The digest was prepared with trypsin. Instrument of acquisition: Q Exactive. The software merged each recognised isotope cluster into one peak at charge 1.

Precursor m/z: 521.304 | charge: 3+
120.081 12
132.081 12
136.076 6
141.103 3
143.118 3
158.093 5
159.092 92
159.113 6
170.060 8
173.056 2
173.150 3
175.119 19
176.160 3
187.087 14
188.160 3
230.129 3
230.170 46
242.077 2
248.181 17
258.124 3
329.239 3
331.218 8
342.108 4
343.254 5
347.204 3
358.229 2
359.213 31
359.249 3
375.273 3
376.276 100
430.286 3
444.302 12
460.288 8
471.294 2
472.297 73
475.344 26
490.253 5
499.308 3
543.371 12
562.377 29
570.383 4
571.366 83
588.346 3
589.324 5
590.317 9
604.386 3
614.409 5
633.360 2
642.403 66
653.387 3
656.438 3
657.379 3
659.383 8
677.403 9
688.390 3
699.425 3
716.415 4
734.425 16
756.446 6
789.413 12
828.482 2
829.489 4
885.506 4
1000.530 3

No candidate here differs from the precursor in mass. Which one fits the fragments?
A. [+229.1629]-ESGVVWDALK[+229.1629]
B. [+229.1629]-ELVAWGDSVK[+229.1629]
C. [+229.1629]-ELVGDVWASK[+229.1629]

B, that is, [+229.1629]-ELVAWGDSVK[+229.1629]. The counts of b and y ions that match are 2 for A, 12 for B and 4 for C.

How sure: 99%
Peaks accounted for: 159.092 [Imm-W], 173.056 [GD internal], 230.129 [AW-28 internal], 230.170 [whole tag], 258.124 [AW internal], 331.218 [a1], 359.213 [b1], 359.249 [y1-17], 376.276 [y1], 444.302 [a2], 472.297 [b2], 475.344 [y2], 543.371 [a3], 562.377 [y3], 571.366 [b3], 614.409 [a4], 642.403 [b4], 677.403 [y4], 716.415 [y5-18], 734.425 [y5], 828.482 [b5], 885.506 [b6], 1000.530 [b7]